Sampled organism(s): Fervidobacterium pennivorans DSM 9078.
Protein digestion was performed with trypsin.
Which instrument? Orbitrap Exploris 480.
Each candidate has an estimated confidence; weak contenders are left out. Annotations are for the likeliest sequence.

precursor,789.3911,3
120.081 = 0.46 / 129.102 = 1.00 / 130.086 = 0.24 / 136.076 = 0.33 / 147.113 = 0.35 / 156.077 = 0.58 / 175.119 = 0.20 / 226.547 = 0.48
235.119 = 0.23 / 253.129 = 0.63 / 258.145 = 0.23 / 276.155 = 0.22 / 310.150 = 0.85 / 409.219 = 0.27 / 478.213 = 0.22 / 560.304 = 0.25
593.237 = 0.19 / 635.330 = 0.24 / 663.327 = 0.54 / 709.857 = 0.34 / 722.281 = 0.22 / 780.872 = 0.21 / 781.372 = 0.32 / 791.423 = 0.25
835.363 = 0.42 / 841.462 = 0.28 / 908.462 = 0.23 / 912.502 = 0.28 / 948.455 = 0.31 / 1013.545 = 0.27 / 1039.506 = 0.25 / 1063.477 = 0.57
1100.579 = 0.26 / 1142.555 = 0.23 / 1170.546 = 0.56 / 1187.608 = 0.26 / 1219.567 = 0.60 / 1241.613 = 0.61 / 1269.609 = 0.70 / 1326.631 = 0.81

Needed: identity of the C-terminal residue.
Lysine [K].

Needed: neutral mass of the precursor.
2365.151 Da, where the mass equals 3 times (m/z − 1.00728).

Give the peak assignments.
129.102 = y1-H2O, 1219.567 = y11, 1063.477 = y9, 663.327 = b5, 120.081 = imm F, 835.363 = y7, 147.113 = y1, 709.857 = b12++, 948.455 = y8, 791.423 = b6, 130.086 = y1-NH3, 635.330 = a5, 258.145 = y2-H2O, 722.281 = y6, 276.155 = y2, 478.213 = y4, 593.237 = y5

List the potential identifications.
MRDFIKENLGVDILEDSDEK (confidence 99%)

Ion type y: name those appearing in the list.
y1, y2, y4, y5, y6, y7, y8, y9 and y11.

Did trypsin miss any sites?
The count is 2, after R2 and K6.

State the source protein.
Lysine--tRNA ligase (lysS, H9UDF1), residues 313 to 332.